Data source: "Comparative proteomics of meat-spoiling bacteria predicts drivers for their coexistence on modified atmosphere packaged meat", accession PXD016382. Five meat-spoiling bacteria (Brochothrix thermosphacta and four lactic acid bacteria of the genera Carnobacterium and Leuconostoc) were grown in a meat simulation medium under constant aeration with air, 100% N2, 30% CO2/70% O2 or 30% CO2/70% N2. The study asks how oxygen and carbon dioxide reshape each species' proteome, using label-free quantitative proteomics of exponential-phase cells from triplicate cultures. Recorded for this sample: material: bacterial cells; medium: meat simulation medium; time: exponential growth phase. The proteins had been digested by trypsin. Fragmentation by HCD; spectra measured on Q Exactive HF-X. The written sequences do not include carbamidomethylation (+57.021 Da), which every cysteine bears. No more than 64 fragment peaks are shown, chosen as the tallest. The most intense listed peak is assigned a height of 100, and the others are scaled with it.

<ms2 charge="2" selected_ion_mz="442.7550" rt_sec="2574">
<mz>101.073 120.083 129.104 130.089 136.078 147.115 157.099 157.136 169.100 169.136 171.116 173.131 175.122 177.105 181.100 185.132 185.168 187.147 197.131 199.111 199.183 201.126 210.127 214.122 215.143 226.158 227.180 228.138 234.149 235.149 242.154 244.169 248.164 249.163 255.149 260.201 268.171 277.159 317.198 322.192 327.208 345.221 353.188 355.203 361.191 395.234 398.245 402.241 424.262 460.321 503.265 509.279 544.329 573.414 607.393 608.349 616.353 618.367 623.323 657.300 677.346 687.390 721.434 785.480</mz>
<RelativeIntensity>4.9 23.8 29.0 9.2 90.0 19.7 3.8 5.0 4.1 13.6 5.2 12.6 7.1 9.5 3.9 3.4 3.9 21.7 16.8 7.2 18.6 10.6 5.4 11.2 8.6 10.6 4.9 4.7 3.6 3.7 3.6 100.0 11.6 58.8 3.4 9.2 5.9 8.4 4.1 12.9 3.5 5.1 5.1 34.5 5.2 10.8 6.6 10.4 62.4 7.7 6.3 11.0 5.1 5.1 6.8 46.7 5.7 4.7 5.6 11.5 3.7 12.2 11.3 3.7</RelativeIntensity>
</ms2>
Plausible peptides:
1. YIVNFTK	99%
Mods: none | Calculated mass: 883.4804 Da | Precursor mass error: +17.0 ppm | Bonds covered: 6 of 6 | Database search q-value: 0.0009 | Measured neutral mass: 883.495 Da
Matched peaks: y1 147.12, y2 248.16, y3 395.23, y4 509.28, y5 608.35, y6 721.43, b2 277.16, y1-H2O 129.10, y1-NH3 130.09, a2 249.16, int(IVN) 327.21, int(VNF) 361.19, imm F 120.08, imm Y 136.08